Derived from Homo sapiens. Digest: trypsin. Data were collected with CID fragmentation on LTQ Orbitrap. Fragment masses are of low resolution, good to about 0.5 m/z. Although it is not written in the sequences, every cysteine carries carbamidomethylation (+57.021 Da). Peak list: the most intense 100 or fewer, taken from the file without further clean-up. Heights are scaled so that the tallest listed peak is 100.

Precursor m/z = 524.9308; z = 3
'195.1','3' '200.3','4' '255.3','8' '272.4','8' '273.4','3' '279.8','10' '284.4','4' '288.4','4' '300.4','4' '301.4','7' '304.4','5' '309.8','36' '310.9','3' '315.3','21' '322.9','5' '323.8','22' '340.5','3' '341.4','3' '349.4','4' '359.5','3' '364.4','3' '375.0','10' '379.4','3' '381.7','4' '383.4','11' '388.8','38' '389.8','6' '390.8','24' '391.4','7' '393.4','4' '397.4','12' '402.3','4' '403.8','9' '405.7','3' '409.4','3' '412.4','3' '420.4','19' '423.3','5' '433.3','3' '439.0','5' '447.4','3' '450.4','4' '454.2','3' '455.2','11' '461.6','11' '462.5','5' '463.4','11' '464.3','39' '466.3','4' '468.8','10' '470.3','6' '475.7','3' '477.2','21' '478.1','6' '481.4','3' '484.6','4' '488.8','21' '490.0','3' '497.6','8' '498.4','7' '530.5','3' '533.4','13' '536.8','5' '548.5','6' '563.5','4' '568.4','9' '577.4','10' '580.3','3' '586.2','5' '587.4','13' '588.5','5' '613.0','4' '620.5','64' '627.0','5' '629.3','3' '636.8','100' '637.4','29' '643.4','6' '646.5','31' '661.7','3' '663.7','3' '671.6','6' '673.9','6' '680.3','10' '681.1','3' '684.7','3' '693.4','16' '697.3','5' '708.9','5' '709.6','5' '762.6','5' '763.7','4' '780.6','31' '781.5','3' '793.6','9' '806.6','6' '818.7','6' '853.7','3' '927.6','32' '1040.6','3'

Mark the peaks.
- b6++, 323.8
- b3, 364.4
- y7++, 390.8
- b7++, 397.4
- y4, 420.4
- y8++, 464.3
- b8++, 477.2
- y5, 533.4
- b10-H2O++, 568.4
- b10++, 577.4
- y6, 620.5
- b6, 646.5
- y7, 780.6
- y7 isotope, 781.5
- b7, 793.6
- y8, 927.6
- b9, 1040.6

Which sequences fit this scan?
LLHNPAFCSLATTK
Probability: 99%
Runners-up: none found

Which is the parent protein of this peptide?
Complement C3 (C3, P01024), residues 866 to 879.

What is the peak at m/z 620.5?
m/z 620.5 corresponds to y6, i.e. the last 6 residues (SLATTK), charge 1+.

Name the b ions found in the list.
b3, b6, b7, b8, b9 and b10.

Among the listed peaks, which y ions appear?
y4, y5, y6, y7 and y8.